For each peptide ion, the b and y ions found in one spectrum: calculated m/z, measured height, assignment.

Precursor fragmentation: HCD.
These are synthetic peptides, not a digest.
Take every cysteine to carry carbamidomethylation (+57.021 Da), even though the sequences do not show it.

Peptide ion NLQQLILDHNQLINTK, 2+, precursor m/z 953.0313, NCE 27
362.203 999 "y3"
1195.643 797 "y10"
597.336 642 "b5"
1082.559 547 "y9"
1308.727 547 "y11"
356.193 452 "b3"
484.251 428 "b4"
967.532 416 "y8"
248.160 392 "y2"
475.287 392 "y4"
830.473 357 "y7"
228.134 297 "b2"
588.372 285 "y5"
1543.859 285 "b13"
710.420 274 "b6"
1421.811 274 "y12"
598.325 250 "y10(2+)"
839.468 250 "y14(2+)"
1430.775 214 "b12"
711.409 178 "y12(2+)"
775.438 178 "y13(2+)"
147.113 155 "y1"
1549.870 155 "y13"
659.349 119 "b11(2+)"
1317.691 107 "b11"
896.010 95 "y15(2+)"
1075.589 95 "b9"
715.891 83 "b12(2+)"
1189.632 83 "b10"
823.504 71 "b7"
654.867 59 "y11(2+)"
879.979 59 "b15(2+)"
1657.902 59 "b14"
829.455 36 "b14(2+)"
938.531 36 "b8"
772.433 24 "b13(2+)"

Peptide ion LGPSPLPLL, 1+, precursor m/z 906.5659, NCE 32
342.239 999 "y3"
565.334 779 "b6"
452.250 400 "b5"
552.376 370 "y5"
355.198 170 "b4"
736.460 170 "y7"
775.471 140 "b8"
268.166 70 "b3"
455.323 70 "y4"
793.482 70 "y8"
245.186 50 "y2"
662.387 40 "b7"
639.408 30 "y6"
171.113 20 "b2"

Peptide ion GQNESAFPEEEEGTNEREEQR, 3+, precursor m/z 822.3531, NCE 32
866.374 999 "y14(2+)"
1018.943 480 "y17(2+)"
939.909 420 "y15(2+)"
975.427 290 "y16(2+)"
1140.486 230 "y19(2+)"
186.087 190 "b2"
303.178 150 "y2"
1083.464 130 "y18(2+)"
753.327 110 "y12(2+)"
559.763 80 "y9(2+)"
624.284 80 "y10(2+)"
175.119 70 "y1"
688.805 60 "y11(2+)"
300.130 50 "b3"
561.263 40 "y4"
817.848 40 "y13(2+)"
429.173 30 "b4"
432.220 30 "y3"
587.242 20 "b6"
717.364 20 "y5"
734.310 10 "b7"

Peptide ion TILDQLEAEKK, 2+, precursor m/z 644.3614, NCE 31
1073.584 999 "y9"
215.139 629 "b2"
960.500 589 "y8"
537.295 370 "y9(2+)"
845.473 190 "y7"
604.330 170 "y5"
717.414 160 "y6"
475.287 150 "y4"
275.208 120 "y2"
147.113 70 "y1"
480.753 70 "y8(2+)"
328.223 50 "b3"
593.838 50 "y10(2+)"
404.250 40 "y3"
443.250 40 "b4"
423.240 20 "y7(2+)"

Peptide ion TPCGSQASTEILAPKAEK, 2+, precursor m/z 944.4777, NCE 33
572.340 999 "y5"
643.377 300 "y6"
347.193 190 "y3"
756.461 180 "y7"
1257.705 180 "y12"
893.954 160 "y17(2+)"
869.545 150 "y8"
1186.668 130 "y11"
631.250 60 "b6"
503.192 50 "b5"
702.288 50 "b7"
845.427 50 "y16(2+)"
1099.636 50 "y10"
199.108 40 "b2"
416.160 40 "b4"
475.287 40 "y4"
1132.494 40 "b11"
147.113 30 "y1"
1019.410 30 "b10"

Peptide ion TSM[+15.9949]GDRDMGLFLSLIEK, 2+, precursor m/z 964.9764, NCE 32
147.113 999 "y1"
276.155 925 "y2"
1080.445 814 "b10"
389.239 740 "y3"
614.260 666 "b11(2+)"
1540.713 481 "b14"
540.726 444 "b10(2+)"
1227.513 444 "b11"
502.324 407 "y4"
589.356 370 "y5"
1340.597 333 "b12"
714.318 296 "b13(2+)"
711.395 222 "y12(2+)"
1427.629 222 "b13"
1653.797 222 "b15"
670.802 185 "b12(2+)"
849.508 148 "y7"
967.361 148 "b9"
1150.654 148 "y10"
1782.840 148 "b16"
1265.681 111 "y11"

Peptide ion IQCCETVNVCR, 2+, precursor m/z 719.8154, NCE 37
1197.481 999 "y9"
748.377 629 "y6"
1037.450 589 "y8"
548.261 549 "y4"
242.150 460 "b2"
877.420 460 "y7"
647.329 350 "y5"
335.150 290 "y2"
175.119 260 "y1"
434.218 150 "y3"
402.181 100 "b3"
1325.540 30 "y10"
599.244 10 "y9(2+)"

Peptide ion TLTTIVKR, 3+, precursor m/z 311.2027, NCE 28
515.366 999 "y4"
402.282 889 "y3"
359.235 569 "y6(2+)"
616.414 549 "y5"
308.711 360 "y5(2+)"
303.214 260 "y2"
175.119 210 "y1"
215.139 200 "b2"
717.462 190 "y6"
258.187 170 "y4(2+)"
415.777 100 "y7(2+)"
316.187 40 "b3"
201.645 20 "y3(2+)"